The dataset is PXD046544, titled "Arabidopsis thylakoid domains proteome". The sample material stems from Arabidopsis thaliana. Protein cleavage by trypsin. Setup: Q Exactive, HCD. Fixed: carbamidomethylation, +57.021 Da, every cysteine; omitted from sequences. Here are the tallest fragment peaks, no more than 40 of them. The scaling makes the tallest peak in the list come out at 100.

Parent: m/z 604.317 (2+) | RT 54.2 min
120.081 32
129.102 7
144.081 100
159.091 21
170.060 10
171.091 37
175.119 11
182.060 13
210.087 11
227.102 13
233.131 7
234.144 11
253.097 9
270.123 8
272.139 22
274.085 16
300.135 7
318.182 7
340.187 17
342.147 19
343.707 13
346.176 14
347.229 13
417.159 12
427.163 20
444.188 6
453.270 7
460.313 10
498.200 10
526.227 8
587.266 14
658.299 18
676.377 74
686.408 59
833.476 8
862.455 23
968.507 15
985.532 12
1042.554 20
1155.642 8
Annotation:
m/z 175.119: y1
m/z 676.377: y6
m/z 862.455: y7
m/z 346.176: b3
m/z 318.182: a3
m/z 120.081: F immonium
m/z 159.091: W immonium
Match: (+27.99)-GFIWPVAAYR
Assignment confidence: very weak, 35%
Precursor neutral mass: 1206.619 Da